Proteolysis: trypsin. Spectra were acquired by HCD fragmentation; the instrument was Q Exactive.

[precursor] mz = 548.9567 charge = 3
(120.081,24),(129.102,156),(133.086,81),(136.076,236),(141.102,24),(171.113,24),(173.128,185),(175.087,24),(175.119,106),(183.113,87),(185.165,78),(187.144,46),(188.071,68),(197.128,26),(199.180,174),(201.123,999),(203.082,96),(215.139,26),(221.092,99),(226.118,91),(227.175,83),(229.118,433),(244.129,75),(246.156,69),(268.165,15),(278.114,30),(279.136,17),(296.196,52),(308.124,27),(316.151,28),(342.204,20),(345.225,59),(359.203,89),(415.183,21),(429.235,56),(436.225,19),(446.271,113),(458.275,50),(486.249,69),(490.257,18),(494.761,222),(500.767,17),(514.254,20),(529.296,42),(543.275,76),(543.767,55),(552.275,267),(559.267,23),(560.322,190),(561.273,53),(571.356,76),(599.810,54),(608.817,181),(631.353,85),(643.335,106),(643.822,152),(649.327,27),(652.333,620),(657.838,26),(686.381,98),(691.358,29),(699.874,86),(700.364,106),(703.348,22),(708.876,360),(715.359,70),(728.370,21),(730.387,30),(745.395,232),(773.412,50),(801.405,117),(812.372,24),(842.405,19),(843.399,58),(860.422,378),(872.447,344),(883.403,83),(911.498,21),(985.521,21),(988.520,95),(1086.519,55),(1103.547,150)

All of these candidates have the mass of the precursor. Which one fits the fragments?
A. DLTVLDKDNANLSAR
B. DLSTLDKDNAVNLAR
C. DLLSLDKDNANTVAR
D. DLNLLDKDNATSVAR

The answer is C, DLLSLDKDNANTVAR. Ion matches (b and y): 17 for A, 9 for B, 20 for C and 6 for D.

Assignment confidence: 0.99
Matched peaks:
175.12	y1
246.16	y2
345.23	y3
446.27	y4
560.32	y5
631.35	y6
745.40	y7
860.42	y8
988.52	y9
494.76	y9^2+
1103.55	y10
552.28	y10^2+
608.82	y11^2+
652.33	y12^2+
708.88	y13^2+
229.12	b2
342.20	b3
429.24	b4
543.28	b10^2+
700.36	b13^2+
728.37	y7-NH3
842.41	y8-H2O
843.40	y8-NH3
486.25	y9-NH3^2+
1086.52	y10-NH3
543.77	y10-NH3^2+
599.81	y11-H2O^2+
643.34	y12-H2O^2+
643.82	y12-NH3^2+
699.87	y13-H2O^2+
691.36	b13-H2O^2+
201.12	a2
171.11	int(VA)
199.18	int(LL-CO)
227.18	int(LL)
244.13	int(DK)
316.15	int(SLD)